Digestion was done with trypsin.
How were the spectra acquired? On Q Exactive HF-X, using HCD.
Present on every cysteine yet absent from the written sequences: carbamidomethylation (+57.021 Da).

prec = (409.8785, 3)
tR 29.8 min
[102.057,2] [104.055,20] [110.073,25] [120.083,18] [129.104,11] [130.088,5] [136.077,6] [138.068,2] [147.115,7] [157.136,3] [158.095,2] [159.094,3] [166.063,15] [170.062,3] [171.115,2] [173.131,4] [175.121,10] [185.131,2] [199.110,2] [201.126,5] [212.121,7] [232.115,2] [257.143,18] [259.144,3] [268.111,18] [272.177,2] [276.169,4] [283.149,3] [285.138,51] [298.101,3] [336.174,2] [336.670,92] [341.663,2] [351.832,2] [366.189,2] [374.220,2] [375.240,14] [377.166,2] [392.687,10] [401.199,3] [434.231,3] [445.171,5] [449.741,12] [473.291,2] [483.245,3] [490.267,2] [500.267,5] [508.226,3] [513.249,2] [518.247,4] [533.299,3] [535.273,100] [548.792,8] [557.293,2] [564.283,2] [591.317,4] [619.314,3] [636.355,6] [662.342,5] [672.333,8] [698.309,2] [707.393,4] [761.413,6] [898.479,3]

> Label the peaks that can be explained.
147.12 y1
434.23 y4
533.30 y5
662.34 y6
761.41 y7
898.48 y8
449.74 y8²⁺
500.27 y9²⁺
548.79 y10²⁺
129.10 y1-H2O
130.09 y1-NH3
102.06 imm. E
104.06 imm. M
110.07 imm. H

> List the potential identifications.
- MPTHVEVSAEK: confident, 99%

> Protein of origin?
mRNA interferase (RAK27_03070, A0AAW9K1G9, Carnobacterium maltaromaticum), residues 55 to 65.

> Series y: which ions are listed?
y1, y4, y5, y6, y7, y8, y9 and y10.

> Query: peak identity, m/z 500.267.
The annotation at m/z 500.267 is y9²⁺, which stands for the last 9 residues (THVEVSAEK), charge 2+.